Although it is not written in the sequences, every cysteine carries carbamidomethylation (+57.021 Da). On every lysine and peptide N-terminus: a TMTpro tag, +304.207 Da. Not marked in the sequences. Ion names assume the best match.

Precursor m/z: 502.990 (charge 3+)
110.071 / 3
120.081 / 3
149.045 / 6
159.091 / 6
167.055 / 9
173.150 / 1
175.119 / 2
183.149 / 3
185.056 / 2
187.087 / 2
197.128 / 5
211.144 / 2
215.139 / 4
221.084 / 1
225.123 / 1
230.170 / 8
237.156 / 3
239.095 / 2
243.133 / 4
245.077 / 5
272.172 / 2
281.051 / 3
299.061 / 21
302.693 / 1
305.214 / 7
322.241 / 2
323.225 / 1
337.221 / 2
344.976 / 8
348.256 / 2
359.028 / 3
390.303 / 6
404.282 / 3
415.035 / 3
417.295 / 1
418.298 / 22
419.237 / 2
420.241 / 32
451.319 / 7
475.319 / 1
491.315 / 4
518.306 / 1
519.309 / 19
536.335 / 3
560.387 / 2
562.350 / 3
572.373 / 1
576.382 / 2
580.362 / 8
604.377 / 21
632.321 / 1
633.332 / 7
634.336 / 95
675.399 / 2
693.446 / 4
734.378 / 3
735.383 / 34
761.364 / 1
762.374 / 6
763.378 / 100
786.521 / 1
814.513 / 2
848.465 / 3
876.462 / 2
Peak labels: y1 +K 451.319, y2 +E 580.362, y3 +I 693.446, b1 +L 418.298, b2 +W 604.377, b4 +PL 814.513, y2-H2O 562.350, y6-H2O++ 536.335, a1 390.303, a2 576.382, a4 786.521, imm. W 159.091, tag ion 305.214
Proposed peptides:
- LWPLIEK (confidence 80%)
- LWPLLEK (confidence 15%)
The I/L forms fit the peaks equally well.

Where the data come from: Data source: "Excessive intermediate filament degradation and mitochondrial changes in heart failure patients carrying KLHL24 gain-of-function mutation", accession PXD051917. The sample was taken from Homo sapiens. The peptides come from proteins digested with trypsin. Which instrument and fragmentation? Orbitrap Exploris 480 and HCD.